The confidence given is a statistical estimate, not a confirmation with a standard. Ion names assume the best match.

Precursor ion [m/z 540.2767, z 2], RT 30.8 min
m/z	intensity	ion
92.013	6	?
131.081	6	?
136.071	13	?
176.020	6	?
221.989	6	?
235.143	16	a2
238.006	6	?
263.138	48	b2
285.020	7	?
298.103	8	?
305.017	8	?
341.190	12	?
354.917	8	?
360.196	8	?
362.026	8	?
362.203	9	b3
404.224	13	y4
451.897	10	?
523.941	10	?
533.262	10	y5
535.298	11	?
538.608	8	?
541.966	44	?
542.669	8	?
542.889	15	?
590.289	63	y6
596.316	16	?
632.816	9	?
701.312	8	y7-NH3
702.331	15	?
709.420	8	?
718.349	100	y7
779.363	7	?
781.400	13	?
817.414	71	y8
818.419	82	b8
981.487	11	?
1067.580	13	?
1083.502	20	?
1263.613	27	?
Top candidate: VYVQGEAASR
Assignment confidence: 0.99
Modifications: none; Calculated monoisotopic mass: 1078.5407 Da; Precursor mass error: -1.7 ppm; Cleavages seen: 6 of 9; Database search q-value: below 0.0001; Neutral mass: 1078.539 Da; Residues the ladder does not order: V1-Y2, S9-R10

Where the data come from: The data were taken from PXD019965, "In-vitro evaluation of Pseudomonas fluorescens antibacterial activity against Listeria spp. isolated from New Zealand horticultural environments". Species of origin: Pseudomonas fluorescens. Sample conditions: material: cells; medium: BHI broth; time: 24 h growth; extract: whole-cell lysate, tryptic digest. Digestion of the proteins employed trypsin. The peptides were measured on TripleTOF 6600.